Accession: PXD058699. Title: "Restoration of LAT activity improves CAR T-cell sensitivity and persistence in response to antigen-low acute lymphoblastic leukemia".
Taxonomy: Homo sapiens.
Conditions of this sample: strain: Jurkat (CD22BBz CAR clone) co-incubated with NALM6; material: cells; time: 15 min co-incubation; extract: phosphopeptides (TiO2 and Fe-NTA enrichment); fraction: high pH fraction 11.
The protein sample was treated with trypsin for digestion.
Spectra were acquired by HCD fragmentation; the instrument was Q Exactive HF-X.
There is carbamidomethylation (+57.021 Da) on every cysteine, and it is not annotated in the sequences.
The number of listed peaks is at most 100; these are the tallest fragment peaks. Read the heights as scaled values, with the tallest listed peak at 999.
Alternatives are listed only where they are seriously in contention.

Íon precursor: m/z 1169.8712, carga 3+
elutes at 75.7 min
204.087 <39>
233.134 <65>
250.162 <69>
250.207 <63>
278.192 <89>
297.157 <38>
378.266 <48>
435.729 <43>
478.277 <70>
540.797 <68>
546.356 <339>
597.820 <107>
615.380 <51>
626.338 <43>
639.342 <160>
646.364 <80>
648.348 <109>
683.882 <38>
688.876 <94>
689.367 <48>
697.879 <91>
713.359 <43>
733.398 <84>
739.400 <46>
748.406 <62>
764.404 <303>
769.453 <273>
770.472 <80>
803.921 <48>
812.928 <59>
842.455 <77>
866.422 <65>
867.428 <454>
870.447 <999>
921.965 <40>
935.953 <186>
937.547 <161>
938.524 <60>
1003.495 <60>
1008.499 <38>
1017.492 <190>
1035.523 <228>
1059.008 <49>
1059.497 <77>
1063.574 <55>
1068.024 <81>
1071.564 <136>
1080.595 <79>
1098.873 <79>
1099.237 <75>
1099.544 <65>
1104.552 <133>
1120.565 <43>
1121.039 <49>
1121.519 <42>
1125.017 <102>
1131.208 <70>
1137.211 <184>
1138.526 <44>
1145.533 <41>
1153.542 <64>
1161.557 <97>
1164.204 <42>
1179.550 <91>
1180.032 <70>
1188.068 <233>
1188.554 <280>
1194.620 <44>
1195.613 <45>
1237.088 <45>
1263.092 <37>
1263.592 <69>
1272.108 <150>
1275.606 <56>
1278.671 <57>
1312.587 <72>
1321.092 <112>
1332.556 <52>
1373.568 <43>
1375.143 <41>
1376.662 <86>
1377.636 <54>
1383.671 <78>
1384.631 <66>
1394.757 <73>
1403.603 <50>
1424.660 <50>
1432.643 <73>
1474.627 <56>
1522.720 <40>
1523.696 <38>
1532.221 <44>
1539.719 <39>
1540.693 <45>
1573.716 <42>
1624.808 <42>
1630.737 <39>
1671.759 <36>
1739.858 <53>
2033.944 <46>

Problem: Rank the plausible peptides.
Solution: SR(+6)PEAVSHPLNTVTEDMYTNGS(ph)PAPGS(ph)PAQVK(+4) (0.99)

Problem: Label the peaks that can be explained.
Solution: 233.134 b(2)-NH3, 250.162 b(2), 250.207 y(2), 297.157 int(PAQ), 378.266 y(3), 435.729 b(8)^2, 540.797 b(10)^2, 546.356 y(5), 597.820 b(11)^2, 615.380 y(6)-H3PO4, 639.342 b(12)-H2O^2, 646.364 b(6), 648.348 b(12)^2, 688.876 b(13)-H2O^2, 689.367 b(13)-NH3^2, 697.879 b(13)^2, 713.359 y(6), 733.398 b(7), 739.400 b(14)-H2O^2, 748.406 b(14)^2, 769.453 y(8)-H3PO4, 803.921 b(15)-H2O^2, 812.928 b(15)^2, 842.455 a(8), 867.428 y(8), 870.447 b(8), 935.953 b(17)^2, 937.547 y(10)-H3PO4, 1008.499 b(18)-H2O^2, 1017.492 b(18)^2, 1035.523 y(10), 1059.008 b(19)-H2O^2, 1059.497 b(19)-NH3^2, 1063.574 b(10)-NH3, 1068.024 b(19)^2, 1080.595 b(10), 1104.552 y(11)-H3PO4, 1125.017 b(20)^2, 1137.211 precursor-H3PO4^3, 1153.542 b(21)^2, 1161.557 y(12)-H3PO4, 1164.204 precursor-NH3^3, 1188.068 b(22)-H3PO4^2, 1194.620 b(11), 1195.613 b(11) 13C, 1272.108 b(24)-H3PO4^2, 1275.606 y(13)-H3PO4, 1278.671 b(12)-NH3, 1312.587 b(24)-NH3^2, 1321.092 b(24)^2, 1373.568 y(13), 1376.662 y(14)-H3PO4, 1394.757 b(13), 1432.643 b(27)-H3PO4^2, 1474.627 y(14), 1532.221 y(29)-H3PO4^2, 1539.719 y(15)-H3PO4, 1624.808 b(15), 1739.858 b(16), 2033.944 b(18)